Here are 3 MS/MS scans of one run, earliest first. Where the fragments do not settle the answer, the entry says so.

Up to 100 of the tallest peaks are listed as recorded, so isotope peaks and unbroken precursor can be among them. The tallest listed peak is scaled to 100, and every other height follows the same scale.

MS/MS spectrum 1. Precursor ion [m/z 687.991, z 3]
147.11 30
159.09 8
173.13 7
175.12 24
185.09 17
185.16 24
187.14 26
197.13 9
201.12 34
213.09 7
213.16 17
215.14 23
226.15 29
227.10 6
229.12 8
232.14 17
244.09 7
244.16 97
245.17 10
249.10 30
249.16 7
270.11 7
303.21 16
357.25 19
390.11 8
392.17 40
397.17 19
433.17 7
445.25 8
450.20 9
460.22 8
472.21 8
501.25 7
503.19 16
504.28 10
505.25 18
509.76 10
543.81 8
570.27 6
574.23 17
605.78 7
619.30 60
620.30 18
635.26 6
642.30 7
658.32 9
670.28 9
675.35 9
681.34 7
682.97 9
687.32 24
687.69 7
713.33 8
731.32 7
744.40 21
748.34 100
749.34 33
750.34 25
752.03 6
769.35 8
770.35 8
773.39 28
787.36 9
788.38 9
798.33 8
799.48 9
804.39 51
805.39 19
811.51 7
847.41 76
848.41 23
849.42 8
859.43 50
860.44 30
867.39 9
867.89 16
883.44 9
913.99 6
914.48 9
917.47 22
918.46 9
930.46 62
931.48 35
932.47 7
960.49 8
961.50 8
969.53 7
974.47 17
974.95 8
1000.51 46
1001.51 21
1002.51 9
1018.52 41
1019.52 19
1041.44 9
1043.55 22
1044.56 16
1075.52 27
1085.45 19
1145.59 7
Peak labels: 175.12: y1, 232.14: y2, 392.17: y3, 505.25: y4, 619.30: y5, 748.34: y6, 847.41: y7, 960.49: y8, 1075.52: y9, 213.09: b2-H2O, 472.21: b5-H2O, 635.26: b6-H2O, 798.33: b7-H2O, 1085.45: b9-NH3, 713.33: b12-H2O++, 450.20: YK[Carbamyl]D internal, 620.30: y5 isotope, 749.34: y6 isotope, 750.34: y6 2nd isotope, 848.41: y7 isotope, 849.42: y7 2nd isotope
Peptide matches:
* ETTTGYYK[Carbamyl]DIVENIC[Carbamidomethyl]GR - 70%
* [Carbamyl]-ETTTGYYKDIVENIC[Carbamidomethyl]GR - 25%
Localization is not certain.
Organism: Homo sapiens

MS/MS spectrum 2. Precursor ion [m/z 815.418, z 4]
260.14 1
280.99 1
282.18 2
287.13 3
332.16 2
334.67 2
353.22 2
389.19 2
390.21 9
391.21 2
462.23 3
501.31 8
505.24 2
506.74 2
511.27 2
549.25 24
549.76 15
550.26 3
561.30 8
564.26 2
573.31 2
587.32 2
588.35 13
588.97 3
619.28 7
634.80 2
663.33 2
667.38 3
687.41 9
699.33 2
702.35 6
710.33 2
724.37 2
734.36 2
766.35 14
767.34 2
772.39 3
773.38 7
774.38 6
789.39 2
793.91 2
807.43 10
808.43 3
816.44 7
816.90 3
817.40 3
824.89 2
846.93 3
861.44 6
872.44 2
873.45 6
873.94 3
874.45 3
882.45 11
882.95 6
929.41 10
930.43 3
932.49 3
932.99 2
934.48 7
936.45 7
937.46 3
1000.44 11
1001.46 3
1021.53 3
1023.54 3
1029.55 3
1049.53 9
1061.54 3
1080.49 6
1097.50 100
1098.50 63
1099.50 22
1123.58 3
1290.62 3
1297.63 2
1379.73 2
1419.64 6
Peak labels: 390.21: y3, 505.24: y4, 619.28: y5, 766.35: y6, 929.41: y7, 1000.44: y8, 1097.50: y9, 549.25: y9++, 260.14: b2, 389.19: b3, 573.31: b5, 702.35: b6, 773.38: b7, 936.45: b8, 1049.53: b9, 846.93: b15++, 882.45: b16++, 873.45: b16-H2O++, 873.94: b16-NH3++, 1023.54: b19-NH3++, 1021.53: a9, 287.13: TNA internal, 332.16: PAY internal, 391.21: y3 isotope, 549.76: y9++ isotope, 550.26: y9++ 2nd isotope, 882.95: b16++ isotope, 1098.50: y9 isotope, 1099.50: y9 2nd isotope
Peptide matches:
* MKEIAEAYLGK[Carbamyl]TVTNAVVTVPAYFNDSQR - 99%
Modifications: carbamylation on K11
Backbone bonds with an ion: 16 of 28
Organism: Homo sapiens

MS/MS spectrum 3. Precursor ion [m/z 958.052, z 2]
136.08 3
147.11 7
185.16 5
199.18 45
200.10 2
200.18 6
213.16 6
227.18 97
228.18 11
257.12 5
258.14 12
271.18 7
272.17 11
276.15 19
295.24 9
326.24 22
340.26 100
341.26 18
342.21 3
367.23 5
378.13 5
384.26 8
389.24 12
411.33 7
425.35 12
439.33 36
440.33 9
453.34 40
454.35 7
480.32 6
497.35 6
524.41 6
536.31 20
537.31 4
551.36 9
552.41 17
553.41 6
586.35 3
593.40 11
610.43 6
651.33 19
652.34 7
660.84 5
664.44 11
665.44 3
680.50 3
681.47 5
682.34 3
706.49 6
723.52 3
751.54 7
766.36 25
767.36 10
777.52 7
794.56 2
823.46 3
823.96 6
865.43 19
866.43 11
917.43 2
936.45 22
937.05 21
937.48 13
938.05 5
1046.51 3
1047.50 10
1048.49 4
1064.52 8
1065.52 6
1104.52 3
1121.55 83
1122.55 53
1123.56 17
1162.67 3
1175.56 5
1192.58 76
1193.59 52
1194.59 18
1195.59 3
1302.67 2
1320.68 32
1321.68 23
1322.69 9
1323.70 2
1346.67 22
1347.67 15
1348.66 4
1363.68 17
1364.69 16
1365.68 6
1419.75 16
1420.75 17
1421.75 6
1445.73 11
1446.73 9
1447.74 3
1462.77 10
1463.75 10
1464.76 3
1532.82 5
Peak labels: 147.11: y1, 276.15: y2, 389.24: y3, 536.31: y4, 651.33: y5, 766.36: y6, 865.43: y7, 936.45: y8, 1064.52: y9, 1121.55: y10, 1192.58: y11, 1363.68: y12, 682.34: y12++, 1462.77: y13, 227.18: b2, 340.26: b3, 453.34: b4, 552.41: b5, 723.52: b6, 794.56: b7, 258.14: y2-H2O, 1046.51: y9-H2O, 1047.50: y9-NH3, 1104.52: y10-NH3, 1175.56: y11-NH3, 1346.67: y12-NH3, 1445.73: y13-NH3, 706.49: b6-NH3, 777.52: b7-NH3, 199.18: a2, 425.35: a4, 524.41: a5, 185.16: LV-CO internal, 200.10: QA internal, 213.16: LV internal, 257.12: AGQ internal, 271.18: VK[Carbamyl] internal, 326.24: LLV internal, 342.21: VK[Carbamyl]A internal, 378.13: DDF internal, 384.26: LVK[Carbamyl] internal, 439.33: ILLV internal, 497.35: LLVK[Carbamyl] internal, 200.18: a2 isotope, 228.18: b2 isotope, 341.26: b3 isotope, 440.33: ILLV internal isotope, 454.35: b4 isotope, 537.31: y4 isotope, 553.41: b5 isotope, 652.34: y5 isotope, 767.36: y6 isotope, 866.43: y7 isotope, 1065.52: y9 isotope, 1122.55: y10 isotope, 1123.56: y10 2nd isotope, 1193.59: y11 isotope, 1194.59: y11 2nd isotope, 1195.59: y11 3rd isotope, 1347.67: y12-NH3 isotope, 1348.66: y12-NH3 2nd isotope, 1364.69: y12 isotope, 1365.68: y12 2nd isotope, 1446.73: y13-NH3 isotope, 1447.74: y13-NH3 2nd isotope
Peptide matches:
* IILLVK[Carbamyl]AGQAVDDFIEK - 99%
Modifications: carbamylation on K6
Backbone bonds with an ion: 15 of 16
Organism: Homo sapiens

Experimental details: This one is from Homo sapiens. Allele-specific transcription factor binding at colorectal cancer risk SNPs was mapped by DNA pulldown of nuclear extracts from colorectal cancer cell lines with reference or alternate allele oligonucleotides, followed by quantitative proteomics. The design compares the two alleles of each SNP, with rs1800734 studied in most depth across three cell lines. Experimental condition: strain: LoVo. Digestion enzyme: trypsin. Ion dissociation was performed by HCD.